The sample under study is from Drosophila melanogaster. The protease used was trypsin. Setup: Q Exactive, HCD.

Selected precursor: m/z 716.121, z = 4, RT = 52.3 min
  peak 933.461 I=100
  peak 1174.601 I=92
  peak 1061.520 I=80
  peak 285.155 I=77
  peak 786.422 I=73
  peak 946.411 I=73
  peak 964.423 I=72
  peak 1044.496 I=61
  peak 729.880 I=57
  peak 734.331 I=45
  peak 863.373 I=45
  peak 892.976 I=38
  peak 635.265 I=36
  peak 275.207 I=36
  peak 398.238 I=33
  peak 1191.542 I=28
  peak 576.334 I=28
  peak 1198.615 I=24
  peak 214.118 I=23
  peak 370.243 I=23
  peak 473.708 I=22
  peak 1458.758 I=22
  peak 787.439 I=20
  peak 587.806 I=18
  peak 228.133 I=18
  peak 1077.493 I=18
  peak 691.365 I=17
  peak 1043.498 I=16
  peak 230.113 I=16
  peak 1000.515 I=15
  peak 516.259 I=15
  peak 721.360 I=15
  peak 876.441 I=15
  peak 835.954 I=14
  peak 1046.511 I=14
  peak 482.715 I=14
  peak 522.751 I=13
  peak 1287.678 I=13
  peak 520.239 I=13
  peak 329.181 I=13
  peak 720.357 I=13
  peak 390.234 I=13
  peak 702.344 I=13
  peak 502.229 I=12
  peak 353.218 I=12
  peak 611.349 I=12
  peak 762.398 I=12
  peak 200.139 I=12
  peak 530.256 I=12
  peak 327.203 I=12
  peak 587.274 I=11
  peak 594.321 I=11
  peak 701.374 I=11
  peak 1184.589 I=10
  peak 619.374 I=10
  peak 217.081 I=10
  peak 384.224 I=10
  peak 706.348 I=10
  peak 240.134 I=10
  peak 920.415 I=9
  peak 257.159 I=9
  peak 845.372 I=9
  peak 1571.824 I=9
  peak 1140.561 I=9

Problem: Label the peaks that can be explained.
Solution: 275.21 y2 | 390.23 y3 | 576.33 y5 | 691.37 y6 | 762.40 y7 | 876.44 y8 | 933.46 y9 | 1061.52 y10 | 1174.60 y11 | 587.81 y11++ | 1287.68 y12 | 701.37 y13++ | 1458.76 y14 | 729.88 y14++ | 1571.82 y15 | 786.42 y15++ | 835.95 y16++ | 892.98 y17++ | 520.24 b4 | 635.27 b5 | 734.33 b6 | 863.37 b7 | 964.42 b8 | 482.72 b8++ | 1191.54 b10 | 1044.50 y10-NH3 | 522.75 y10-NH3++ | 721.36 y14-NH3++ | 502.23 b4-H2O | 845.37 b7-H2O | 946.41 b8-H2O | 473.71 b8-H2O++ | 530.26 b9-H2O++ | 587.27 b10-H2O++ | 217.08 a2 | 200.14 internal IN-CO | 214.12 internal NV | 228.13 internal IN | 285.16 internal LGN | 327.20 internal INV | 329.18 internal TIN | 384.22 internal NVLG | 398.24 internal LGNI

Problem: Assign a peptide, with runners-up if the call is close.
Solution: N[+0.9840]EKFDVETINVLGNIIQGNADSVDKK [95%]